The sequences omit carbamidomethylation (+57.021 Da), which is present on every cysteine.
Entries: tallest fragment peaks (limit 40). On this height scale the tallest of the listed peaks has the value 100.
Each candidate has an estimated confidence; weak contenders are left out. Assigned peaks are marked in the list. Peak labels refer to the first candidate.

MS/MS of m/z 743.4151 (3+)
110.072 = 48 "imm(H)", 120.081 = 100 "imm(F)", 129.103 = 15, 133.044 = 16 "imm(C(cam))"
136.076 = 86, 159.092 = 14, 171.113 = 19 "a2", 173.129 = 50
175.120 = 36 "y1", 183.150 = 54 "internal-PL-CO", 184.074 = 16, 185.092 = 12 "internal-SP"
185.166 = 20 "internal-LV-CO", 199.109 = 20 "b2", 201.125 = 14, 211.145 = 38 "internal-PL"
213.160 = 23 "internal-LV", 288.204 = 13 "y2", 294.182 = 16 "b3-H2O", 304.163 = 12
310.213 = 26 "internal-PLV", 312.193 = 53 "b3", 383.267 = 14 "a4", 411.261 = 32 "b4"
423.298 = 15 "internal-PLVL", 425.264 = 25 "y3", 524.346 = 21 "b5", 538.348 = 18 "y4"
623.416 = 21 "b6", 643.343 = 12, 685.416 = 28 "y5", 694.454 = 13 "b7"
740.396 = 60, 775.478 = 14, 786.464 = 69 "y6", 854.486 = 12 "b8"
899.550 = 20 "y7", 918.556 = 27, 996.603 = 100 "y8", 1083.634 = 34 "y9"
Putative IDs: {"TPLVLVACGSFSPITFLHLR": "99%"}
PTMs: only the fixed ones | Elemental formula: C104H166N26O26S | Theoretical neutral mass: 2227.2187 Da | Protein's organism: Neurospora crassa | Neutral mass: 2227.223 Da

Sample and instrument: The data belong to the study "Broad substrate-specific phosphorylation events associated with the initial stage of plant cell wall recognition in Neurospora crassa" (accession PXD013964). The sample analysed here came from Neurospora crassa. Proteolytic enzyme: trypsin. Mass spectrometer: Q Exactive.